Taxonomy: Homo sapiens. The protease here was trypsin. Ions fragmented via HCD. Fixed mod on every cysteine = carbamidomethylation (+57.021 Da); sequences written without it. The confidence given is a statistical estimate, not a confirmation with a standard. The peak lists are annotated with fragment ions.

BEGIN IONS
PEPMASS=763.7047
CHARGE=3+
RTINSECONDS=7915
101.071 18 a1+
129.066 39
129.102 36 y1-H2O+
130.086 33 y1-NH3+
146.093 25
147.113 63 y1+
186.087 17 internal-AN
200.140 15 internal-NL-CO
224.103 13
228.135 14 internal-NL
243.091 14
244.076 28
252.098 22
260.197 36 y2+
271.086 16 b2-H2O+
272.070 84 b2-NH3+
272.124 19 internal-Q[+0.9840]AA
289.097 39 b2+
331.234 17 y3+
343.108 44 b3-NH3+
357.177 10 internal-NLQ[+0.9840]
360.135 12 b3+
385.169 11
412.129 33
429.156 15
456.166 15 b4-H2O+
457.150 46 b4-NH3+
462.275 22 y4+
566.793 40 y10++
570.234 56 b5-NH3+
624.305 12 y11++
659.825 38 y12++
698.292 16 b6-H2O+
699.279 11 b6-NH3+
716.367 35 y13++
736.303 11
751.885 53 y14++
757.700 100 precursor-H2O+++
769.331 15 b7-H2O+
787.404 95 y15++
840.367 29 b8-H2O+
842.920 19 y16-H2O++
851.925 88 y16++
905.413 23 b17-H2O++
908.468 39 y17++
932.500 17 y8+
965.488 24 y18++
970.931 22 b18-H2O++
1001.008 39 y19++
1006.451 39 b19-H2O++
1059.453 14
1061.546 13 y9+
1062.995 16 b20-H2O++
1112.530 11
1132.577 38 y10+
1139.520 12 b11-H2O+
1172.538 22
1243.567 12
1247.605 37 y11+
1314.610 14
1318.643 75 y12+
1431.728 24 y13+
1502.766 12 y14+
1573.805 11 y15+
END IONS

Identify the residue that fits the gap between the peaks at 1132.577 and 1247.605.
Spacing 115.028 -> aspartate (D), residue mass 115.027.

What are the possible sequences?
QCANLQ[+0.9840]AAIADAEQRGEMALK [0.99]

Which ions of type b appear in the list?
b2 and b3.

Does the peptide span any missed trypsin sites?
Yes; the enzyme missed 1, after R15.

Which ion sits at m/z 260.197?
At m/z 260.197 the ion is y2+, which denotes the last 2 residues (LK), charge 1+.

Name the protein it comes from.
Keratin, type II cytoskeletal 6A (KRT6A, P02538), residues 401 to 421; it is shared, with other genes numbering 1.